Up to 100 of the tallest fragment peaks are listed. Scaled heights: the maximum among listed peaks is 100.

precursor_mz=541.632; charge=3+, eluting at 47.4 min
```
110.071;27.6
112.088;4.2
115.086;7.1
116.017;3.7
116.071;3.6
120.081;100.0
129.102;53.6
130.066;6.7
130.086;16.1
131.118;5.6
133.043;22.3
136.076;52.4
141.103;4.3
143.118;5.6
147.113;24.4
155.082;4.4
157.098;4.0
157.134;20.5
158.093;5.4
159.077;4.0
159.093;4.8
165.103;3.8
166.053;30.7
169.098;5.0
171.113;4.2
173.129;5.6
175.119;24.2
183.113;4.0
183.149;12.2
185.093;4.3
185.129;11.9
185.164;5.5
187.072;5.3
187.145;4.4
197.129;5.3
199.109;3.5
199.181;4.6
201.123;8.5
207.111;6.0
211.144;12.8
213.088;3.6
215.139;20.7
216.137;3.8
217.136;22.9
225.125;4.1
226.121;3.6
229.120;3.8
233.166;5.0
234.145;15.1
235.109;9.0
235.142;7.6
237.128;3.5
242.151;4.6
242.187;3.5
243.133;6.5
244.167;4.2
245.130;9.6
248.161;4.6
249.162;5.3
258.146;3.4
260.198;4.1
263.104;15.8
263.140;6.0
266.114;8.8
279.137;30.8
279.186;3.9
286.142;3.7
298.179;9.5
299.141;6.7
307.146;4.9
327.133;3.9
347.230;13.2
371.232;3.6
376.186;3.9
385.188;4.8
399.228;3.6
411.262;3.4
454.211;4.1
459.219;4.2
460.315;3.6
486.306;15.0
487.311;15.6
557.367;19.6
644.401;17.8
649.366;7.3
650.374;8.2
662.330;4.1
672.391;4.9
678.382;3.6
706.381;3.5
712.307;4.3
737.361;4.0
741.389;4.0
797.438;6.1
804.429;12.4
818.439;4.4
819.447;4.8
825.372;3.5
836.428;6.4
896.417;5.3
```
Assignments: {"y1": 147.113, "y2": 234.145, "y3": 347.230, "y4": 460.315, "y5": 557.367, "y5++": 279.186, "y6": 644.401, "y7": 804.429, "b2": 242.187, "b3": 371.232, "b6": 672.391, "y1-H2O": 129.102, "y1-NH3": 130.086, "y2-H2O": 216.137, "int SPI": 298.179, "int SPII": 411.262, "imm(F)": 120.081, "imm(C(cam))": 133.043}
Likeliest peptide: IKELTSFC[+57.0215]SPIISK (firm)
Modified residues: carbamidomethylation on C8; Calculated mass: 1621.8749 Da; Cleavages seen: 10 of 13; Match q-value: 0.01; Observed mass: 1621.874 Da

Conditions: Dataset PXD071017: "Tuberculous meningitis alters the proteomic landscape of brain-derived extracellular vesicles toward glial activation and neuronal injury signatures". Sample from Oryctolagus cuniculus. Recorded for this sample: material: brain-derived extracellular vesicles. The peptides come from proteins digested with trypsin. What were the spectra measured on? Orbitrap Exploris 240.